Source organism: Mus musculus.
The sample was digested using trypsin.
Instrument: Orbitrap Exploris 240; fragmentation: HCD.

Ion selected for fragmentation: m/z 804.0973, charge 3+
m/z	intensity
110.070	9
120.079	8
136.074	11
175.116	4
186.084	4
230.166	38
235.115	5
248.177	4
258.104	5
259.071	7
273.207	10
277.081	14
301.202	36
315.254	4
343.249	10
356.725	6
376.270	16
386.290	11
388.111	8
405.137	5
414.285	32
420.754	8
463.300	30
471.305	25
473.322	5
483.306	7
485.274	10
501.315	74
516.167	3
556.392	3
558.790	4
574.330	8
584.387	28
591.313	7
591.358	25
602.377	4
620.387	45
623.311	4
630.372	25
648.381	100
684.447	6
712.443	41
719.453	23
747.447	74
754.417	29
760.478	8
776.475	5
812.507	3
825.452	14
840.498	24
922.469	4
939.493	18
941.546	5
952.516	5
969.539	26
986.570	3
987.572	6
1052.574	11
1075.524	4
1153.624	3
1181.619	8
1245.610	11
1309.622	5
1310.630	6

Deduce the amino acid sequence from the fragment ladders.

With m/z 804.0973 and charge 3+, the precursor has a neutral mass of 2409.270 Da.

The y series is read from the C-terminus and starts from water plus a proton (19.018):
y1 376.270: +357.252 = K(+229.16)
y2 463.300: +87.030 = S
y3 591.358: +128.058 = Q
y4 754.417: +163.059 = Y
y5 825.452: +71.035 = A
y6 939.493: +114.041 = N
y7 1052.574: +113.081 = L/I
Last y -> MH+ (whole peptide): 1357.70 = a gap (residues unknown)

From a start of one proton (1.007), the b ions read from the N-terminal end:
b1 343.249: +342.242 = L/I with the terminal +229.16
b2 471.305: +128.056 = Q
b3 584.387: +113.082 = L/I
b4 712.443: +128.056 = Q
b5 840.498: +128.055 = Q
b6 969.539: +129.041 = E
b8 1245.610: +276.071 = a gap that fits E + M(+15.99) (order open)

The complement of y 1052.574 lies 113.10 from b 1245.610: L/I

Combined: [+229.1629]-LQLQQE<gap 276.071>LLNAYQSK[+229.1629]. These steps give only the mass of each gap. Mass does not tell L from I, so L stands for either.

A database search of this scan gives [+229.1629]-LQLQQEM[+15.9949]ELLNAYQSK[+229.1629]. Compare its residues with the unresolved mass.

276.071: M[+15.9949]E, 276.078 by calculation
The peptide's calculated mass is 2409.298 Da.

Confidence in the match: 99%
Labelled peaks:
y1	376.27
y2	463.30
y3	591.36
y4	754.42
y5	825.45
y6	939.49
y7	1052.57
b1	343.25
b2	471.31
b3	584.39
b4	712.44
b5	840.50
b6	969.54
b8	1245.61
y3-NH3	574.33
y6-NH3	922.47
b6-NH3	952.52
b8-CH4SO	1181.62
a1	315.25
a3	556.39
a4	684.45
a5	812.51
a6	941.55
internal QEM[+15.9949]	405.14
imm(Y)	136.07
intact tag	230.17